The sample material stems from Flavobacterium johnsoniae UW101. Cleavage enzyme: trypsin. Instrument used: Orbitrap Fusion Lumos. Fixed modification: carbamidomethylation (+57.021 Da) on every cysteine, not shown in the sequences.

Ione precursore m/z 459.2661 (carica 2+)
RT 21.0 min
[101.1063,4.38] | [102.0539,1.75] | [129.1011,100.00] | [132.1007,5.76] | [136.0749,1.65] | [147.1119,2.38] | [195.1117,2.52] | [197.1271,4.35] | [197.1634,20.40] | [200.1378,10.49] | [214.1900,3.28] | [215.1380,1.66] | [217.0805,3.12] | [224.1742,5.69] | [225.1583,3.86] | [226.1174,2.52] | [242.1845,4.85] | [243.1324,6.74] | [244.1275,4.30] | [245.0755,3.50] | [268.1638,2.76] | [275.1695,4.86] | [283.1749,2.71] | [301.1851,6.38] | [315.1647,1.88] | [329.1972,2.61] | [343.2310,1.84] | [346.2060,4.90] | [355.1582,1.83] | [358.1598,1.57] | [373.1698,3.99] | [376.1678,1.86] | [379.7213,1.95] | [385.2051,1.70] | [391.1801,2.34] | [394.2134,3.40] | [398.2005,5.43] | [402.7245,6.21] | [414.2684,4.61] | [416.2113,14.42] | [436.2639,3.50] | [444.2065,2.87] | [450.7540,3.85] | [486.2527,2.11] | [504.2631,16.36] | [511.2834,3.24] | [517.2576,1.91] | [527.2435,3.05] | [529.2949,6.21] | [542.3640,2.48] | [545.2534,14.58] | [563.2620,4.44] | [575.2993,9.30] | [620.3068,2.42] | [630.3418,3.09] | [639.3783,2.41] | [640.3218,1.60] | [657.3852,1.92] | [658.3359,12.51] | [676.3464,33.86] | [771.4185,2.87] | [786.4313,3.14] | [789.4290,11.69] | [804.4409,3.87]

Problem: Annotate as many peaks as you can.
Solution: y(1) +I = 132.1007, y(3) +DE = 376.1678, y(4) +K = 504.2631, y(5) +A = 575.2993, y(6) +T = 676.3464, y(7) +I = 789.4290, b(2) +KI = 242.1845, b(3) +T = 343.2310, b(4) +A = 414.2684, b(5) +K = 542.3640, b(6) +D = 657.3852, b(6)²⁺ = 329.1972, b(7) +E = 786.4313, y(2)-H2O = 243.1324, y(3)-H2O = 358.1598, y(4)-H2O = 486.2527, y(6)-H2O = 658.3359, y(7)-H2O = 771.4185, b(2)-H2O = 224.1742, b(2)-NH3 = 225.1583, b(6)-H2O = 639.3783, b(7)-NH3²⁺ = 385.2051, a(1) = 101.1063, a(2) = 214.1900, precursor-NH3²⁺ = 450.7540, int(TAK-H2O) = 283.1749, int(TAK) = 301.1851, int(AKD) = 315.1647, int(KDE-H2O) = 355.1582, int(KDE) = 373.1698, int(TAKD) = 416.2113, int(AKDE) = 444.2065, immonium E = 102.0539

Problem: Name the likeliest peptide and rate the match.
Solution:
1. KITAKDEI (confidence 0.99)

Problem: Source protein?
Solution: Major facilitator superfamily MFS_1 (Fjoh_1261, A5FKH0), residues 399 to 406.

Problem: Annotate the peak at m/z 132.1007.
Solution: m/z 132.1007 is assigned as y(1), that is, the last residue (I), charge 1+.